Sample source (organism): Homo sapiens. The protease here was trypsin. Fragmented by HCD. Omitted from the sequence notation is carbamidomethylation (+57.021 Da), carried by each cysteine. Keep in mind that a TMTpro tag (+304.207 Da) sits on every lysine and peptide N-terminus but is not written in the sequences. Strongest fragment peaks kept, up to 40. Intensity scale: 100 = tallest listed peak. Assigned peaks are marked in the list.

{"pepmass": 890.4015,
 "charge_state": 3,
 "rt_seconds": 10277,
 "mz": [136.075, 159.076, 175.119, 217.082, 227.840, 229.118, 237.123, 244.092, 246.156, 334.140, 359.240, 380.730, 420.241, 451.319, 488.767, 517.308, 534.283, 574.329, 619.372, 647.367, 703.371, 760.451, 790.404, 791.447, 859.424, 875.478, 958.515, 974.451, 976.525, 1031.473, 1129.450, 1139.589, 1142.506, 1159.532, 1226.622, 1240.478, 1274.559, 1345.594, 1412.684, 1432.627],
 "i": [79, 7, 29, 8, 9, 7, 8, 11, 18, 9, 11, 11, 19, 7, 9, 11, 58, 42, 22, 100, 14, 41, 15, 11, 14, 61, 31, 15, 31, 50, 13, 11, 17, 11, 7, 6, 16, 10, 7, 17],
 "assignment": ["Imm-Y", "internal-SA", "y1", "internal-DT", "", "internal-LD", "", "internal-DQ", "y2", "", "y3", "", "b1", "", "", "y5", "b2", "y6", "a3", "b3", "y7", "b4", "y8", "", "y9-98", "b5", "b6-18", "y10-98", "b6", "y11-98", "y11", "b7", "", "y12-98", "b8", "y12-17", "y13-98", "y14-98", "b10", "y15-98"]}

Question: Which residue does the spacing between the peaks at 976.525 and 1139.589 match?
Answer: The distance between the peaks is 163.064, which fits the residue mass of tyrosine (Y), 163.063.

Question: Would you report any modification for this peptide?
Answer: Yes. To be listed: phosphorylation on S14.

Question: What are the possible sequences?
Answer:
1) DNLLDTYSADQGDS(+79.97)SEGGTLAR, good

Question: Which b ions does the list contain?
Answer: b1, b2, b3, b4, b5, b6, b7, b8 and b10.

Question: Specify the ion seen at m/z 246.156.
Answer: The peak at m/z 246.156 is assigned to y2, which represents the last 2 residues (AR), charge 1+.

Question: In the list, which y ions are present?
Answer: y1, y2, y3, y5, y6, y7, y8 and y11.

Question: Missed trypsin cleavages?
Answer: No missed cleavages.